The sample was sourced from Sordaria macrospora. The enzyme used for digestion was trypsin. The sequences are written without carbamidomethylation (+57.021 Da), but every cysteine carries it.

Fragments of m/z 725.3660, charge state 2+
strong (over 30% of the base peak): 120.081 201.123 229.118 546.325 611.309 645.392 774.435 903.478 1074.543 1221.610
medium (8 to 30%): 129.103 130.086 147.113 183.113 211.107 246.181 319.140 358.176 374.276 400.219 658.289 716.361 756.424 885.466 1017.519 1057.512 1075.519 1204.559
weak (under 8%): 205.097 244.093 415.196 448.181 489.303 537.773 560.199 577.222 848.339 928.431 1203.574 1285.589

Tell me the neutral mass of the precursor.
Evaluating 2 × (m/z − 1.00728) gives 1448.717 Da.

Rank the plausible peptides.
EVFGNEEVGDKVK
Chance of being right: 99%

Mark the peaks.
147.113: y1, 246.181: y2, 374.276: y3, 489.303: y4, 546.325: y5, 645.392: y6, 774.435: y7, 903.478: y8, 1017.519: y9, 1074.543: y10, 537.773: y10²⁺, 1221.610: y11, 611.309: y11²⁺, 229.118: b2, 129.103: y1-H2O, 130.086: y1-NH3, 756.424: y7-H2O, 885.466: y8-H2O, 1057.512: y10-NH3, 211.107: b2-H2O, 358.176: b3-H2O, 415.196: b4-H2O, 658.289: b6-H2O, 201.123: a2, 716.361: prec-H2O²⁺, 205.097: internal FG, 244.093: internal NE, 319.140: internal FGN, 400.219: internal VGDK, 448.181: internal FGNE, 120.081: immonium F